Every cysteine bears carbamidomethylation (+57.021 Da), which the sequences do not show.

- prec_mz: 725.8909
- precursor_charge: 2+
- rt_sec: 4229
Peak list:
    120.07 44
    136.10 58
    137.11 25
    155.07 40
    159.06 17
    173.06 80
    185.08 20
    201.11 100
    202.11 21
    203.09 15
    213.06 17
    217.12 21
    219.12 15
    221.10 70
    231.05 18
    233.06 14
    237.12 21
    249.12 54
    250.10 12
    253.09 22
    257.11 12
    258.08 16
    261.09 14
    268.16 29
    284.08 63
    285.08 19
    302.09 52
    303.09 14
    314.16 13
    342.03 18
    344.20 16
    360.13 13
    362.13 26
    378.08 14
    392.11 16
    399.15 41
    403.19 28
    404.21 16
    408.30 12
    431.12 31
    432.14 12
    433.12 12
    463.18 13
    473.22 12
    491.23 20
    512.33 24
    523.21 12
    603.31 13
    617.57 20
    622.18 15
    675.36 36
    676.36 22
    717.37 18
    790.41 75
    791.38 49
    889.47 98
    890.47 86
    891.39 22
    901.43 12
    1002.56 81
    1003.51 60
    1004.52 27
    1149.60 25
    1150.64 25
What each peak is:
y1	155.07
y2	268.16
y3	399.15
y4	512.33
y5	675.36
y6	790.41
y7	889.47
y8	1002.56
y9	1149.60
b2	201.11
b3	302.09
b3-H2O	284.08
b4-H2O	431.12
a2	173.06
imm F	120.07
imm Y	136.10
b4-H2O isotope	432.14
y6 isotope	791.38
y8 isotope	1003.51
Putative IDs:
- AETFLVDYLMLK[Label:13C(6)15N(2)] - very high, 99%
PTMs: a heavy SILAC label on K12
Chemical formula: C62[13C]6H107N11[15N]2O19S
Monoisotopic mass: 1449.7669 Da
Matched intensity: 52%
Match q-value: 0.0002
Organism: Saccharomyces cerevisiae

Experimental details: Organism of origin: Saccharomyces cerevisiae. Experimental condition: material: chromatin fraction. The proteins underwent trypsin digestion. Instrument = Orbitrap Fusion; fragmentation = HCD. Fragments were measured at unit resolution, so match them within 0.5 m/z.